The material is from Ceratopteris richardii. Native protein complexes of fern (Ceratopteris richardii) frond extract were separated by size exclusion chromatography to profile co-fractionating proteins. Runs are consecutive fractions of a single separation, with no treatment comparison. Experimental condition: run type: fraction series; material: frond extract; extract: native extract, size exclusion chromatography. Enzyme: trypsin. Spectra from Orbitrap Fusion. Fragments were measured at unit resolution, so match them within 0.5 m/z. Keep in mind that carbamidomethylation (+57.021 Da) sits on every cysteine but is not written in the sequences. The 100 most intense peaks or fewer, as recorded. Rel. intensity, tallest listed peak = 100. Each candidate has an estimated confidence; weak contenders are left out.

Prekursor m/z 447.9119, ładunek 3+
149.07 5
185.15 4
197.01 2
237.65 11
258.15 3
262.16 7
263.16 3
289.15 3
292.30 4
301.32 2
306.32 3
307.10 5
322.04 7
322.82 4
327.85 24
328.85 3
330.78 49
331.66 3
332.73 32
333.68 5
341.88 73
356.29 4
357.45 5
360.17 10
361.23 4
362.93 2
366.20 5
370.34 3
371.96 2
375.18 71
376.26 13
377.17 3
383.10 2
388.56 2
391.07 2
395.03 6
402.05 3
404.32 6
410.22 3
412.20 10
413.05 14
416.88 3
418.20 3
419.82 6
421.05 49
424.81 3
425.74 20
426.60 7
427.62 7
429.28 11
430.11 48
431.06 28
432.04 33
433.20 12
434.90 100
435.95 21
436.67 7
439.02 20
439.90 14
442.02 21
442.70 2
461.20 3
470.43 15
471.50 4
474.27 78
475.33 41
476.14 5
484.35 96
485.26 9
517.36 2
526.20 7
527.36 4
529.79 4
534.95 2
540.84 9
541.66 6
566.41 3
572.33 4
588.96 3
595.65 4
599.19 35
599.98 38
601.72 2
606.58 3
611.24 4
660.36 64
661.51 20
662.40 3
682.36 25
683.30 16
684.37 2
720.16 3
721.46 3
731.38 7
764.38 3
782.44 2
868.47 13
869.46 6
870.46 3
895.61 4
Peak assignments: 375.18 = y3 +SRL, 660.36 = y6 +GMP, 330.78 = y6++, 682.36 = b7, 341.88 = b7++, 484.35 = b10++ +GMP, 332.73 = b7-H2O++, 442.02 = precursor-H2O+++, 376.26 = y3 M+1, 661.51 = y6 M+1
ID: EVLPVSGGMPSRL
Probability: 30%
Close rivals: nothing close
Precursor neutral mass: 1340.714 Da